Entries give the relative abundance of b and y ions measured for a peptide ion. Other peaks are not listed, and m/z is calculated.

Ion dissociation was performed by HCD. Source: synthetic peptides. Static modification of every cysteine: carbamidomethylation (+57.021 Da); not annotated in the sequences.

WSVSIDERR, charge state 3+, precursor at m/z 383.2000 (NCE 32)
166.114, 16 y2(2+)
175.119, 33 y1
230.635, 100 y3(2+)
288.148, 7 y4(2+)
331.220, 10 y2
344.690, 7 y5(2+)
388.206, 45 y6(2+)
437.741, 26 y7(2+)
460.263, 8 y3
481.257, 66 y8(2+)
573.303, 1 b5
575.290, 5 y4
688.374, 2 y5
775.406, 5 y6

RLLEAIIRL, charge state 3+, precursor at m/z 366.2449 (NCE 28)
132.102, 17 y1
270.192, 27 b2
288.203, 29 y2
383.277, 36 b3
401.287, 100 y3
512.319, 55 b4
514.371, 44 y4
583.356, 53 b5
585.408, 26 y5
696.440, 9 b6

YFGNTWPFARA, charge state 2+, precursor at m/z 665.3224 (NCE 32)
246.156, 5 y2
281.161, 2 y5(2+)
311.139, 17 b2
317.193, 4 y3
368.160, 6 b3
374.200, 1 y6(2+)
464.262, 5 y4
482.203, 2 b4
561.314, 100 y5
583.251, 2 b5
747.394, 37 y6
769.330, 1 b6
848.441, 23 y7
962.484, 13 y8
1019.506, 77 y9
1166.574, 10 y10

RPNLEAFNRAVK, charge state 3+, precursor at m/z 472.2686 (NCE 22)
147.113, 28 y1
241.148, 1 b4(2+)
246.181, 4 y2
254.161, 12 b2
294.185, 1 y5(2+)
305.669, 7 b5(2+)
317.218, 1 y3
341.188, 6 b6(2+)
367.719, 7 y6(2+)
368.204, 7 b3
403.238, 36 y7(2+)
414.722, 1 b7(2+)
467.759, 3 y8(2+)
481.288, 15 b4
524.301, 1 y9(2+)
549.794, 6 b9(2+)
581.322, 14 y10(2+)
585.312, 18 b10(2+)
587.362, 9 y5
610.331, 23 b5
629.849, 6 y11(2+)
634.847, 100 b11(2+)
681.368, 10 b6
734.431, 8 y6
805.468, 8 y7
828.436, 1 b7
934.510, 1 y8

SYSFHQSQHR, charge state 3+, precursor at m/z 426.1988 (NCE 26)
156.593, 1 y2(2+)
175.119, 8 y1
251.103, 9 b2
264.138, 1 y4(2+)
312.178, 5 y2
328.167, 1 y5(2+)
338.135, 1 b3
396.697, 53 y6(2+)
440.236, 3 y3
470.231, 14 y7(2+)
513.747, 100 y8(2+)
527.268, 20 y4
595.279, 16 y9(2+)
655.327, 26 y5
792.386, 9 y6
939.454, 1 y7

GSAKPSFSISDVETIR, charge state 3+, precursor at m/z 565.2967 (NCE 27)
145.061, 2 b2
175.119, 6 y1
288.203, 4 y2
309.184, 5 y5(2+)
338.177, 1 b7(2+)
344.193, 3 b4
366.698, 1 y6(2+)
381.693, 7 b8(2+)
389.251, 19 y3
410.214, 5 y7(2+)
438.235, 2 b9(2+)
441.246, 1 b5
466.756, 2 y8(2+)
481.751, 7 b10(2+)
510.272, 1 y9(2+)
518.293, 54 y4
528.278, 4 b6
539.264, 3 b11(2+)
588.798, 1 b12(2+)
617.362, 40 y5
627.322, 1 y11(2+)
653.320, 1 b13(2+)
675.346, 17 b7
675.849, 1 y12(2+)
732.389, 45 y6
739.896, 1 y13(2+)
762.378, 60 b8
775.415, 2 y14(2+)
819.421, 100 y7
875.462, 14 b9
932.505, 7 y8
962.494, 2 b10
1019.537, 2 y9
1077.521, 11 b11